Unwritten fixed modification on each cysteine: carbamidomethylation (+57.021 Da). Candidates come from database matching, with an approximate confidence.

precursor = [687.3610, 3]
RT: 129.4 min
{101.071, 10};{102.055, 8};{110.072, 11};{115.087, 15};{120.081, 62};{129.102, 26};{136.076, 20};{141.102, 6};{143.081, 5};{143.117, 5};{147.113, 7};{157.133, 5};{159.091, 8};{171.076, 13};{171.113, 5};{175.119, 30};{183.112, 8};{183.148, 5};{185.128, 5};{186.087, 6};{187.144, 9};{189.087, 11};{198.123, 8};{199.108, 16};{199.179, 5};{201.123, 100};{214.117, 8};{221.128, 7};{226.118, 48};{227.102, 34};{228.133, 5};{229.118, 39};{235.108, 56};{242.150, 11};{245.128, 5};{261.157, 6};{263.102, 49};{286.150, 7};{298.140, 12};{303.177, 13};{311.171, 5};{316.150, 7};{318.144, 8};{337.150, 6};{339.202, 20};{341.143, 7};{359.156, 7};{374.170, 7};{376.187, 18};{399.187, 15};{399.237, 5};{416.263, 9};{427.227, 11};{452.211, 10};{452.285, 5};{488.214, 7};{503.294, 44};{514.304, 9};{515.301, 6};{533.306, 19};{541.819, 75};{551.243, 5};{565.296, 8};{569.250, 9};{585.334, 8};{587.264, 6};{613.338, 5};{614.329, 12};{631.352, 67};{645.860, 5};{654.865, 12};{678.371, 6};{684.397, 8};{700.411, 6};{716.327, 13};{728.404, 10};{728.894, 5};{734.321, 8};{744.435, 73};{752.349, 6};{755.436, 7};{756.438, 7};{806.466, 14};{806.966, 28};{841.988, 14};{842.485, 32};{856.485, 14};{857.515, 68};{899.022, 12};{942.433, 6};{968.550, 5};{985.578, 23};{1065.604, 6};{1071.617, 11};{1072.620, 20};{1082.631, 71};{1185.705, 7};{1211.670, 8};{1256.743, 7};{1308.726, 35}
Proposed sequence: DLSTSTFPEPQLLQSIQR - 0.99
Elemental formula: C90H146N24O31; Intensity explained: 64%; Cleavages seen: 14 of 17; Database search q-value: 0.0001; Precursor neutral mass: 2059.061 Da
Annotated peaks: imm(Q) at 101.071 | imm(E) at 102.055 | imm(F) at 120.081 | internal-ST-H2O at 171.076 | y1 at 175.119 | internal-ST at 189.087 | internal-PQ-CO at 198.123 | internal-PE-CO at 199.108 | a2 at 201.123 | internal-PQ at 226.118 | internal-PE at 227.102 | b2 at 229.118 | internal-QL at 242.150 | internal-FP at 245.128 | y2-NH3 at 286.150 | b3-H2O at 298.140 | y2 at 303.177 | b3 at 316.150 | internal-PQL at 339.202 | internal-FPE at 374.170 | b4-H2O at 399.187 | y3-NH3 at 399.237 | y3 at 416.263 | internal-PEPQ at 452.211 | internal-PQLL at 452.285 | y4 at 503.294 | y9-NH3²⁺ at 533.306 | y9²⁺ at 541.819 | internal-PEPQL at 565.296 | b6-H2O at 587.264 | y5-H2O at 613.338 | y5-NH3 at 614.329 | y5 at 631.352 | y11-H2O²⁺ at 645.860 | y11²⁺ at 654.865 | y12²⁺ at 728.404 | y6 at 744.435 | b7 at 752.349 | y7 at 857.515 | y8-NH3 at 968.550 | y8 at 985.578 | y9-NH3 at 1065.604 | y9 at 1082.631 | y10 at 1211.670 | y11 at 1308.726
Probably co-isolated: DFLAGGVAAAISKTAVAPIER, charge 3, m/z 686.38; its peaks: b2 at 263.102 | b3 at 376.187 | y5 at 585.334 | y7 at 755.436 | y8 at 856.485 | y10 at 1071.617

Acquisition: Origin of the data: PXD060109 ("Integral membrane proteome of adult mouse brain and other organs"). Derived from Mus musculus. Sample details: genotype: wild type; material: intestine; extract: integral membrane fraction (carbonate-extracted); time: adult. For digestion, trypsin was used.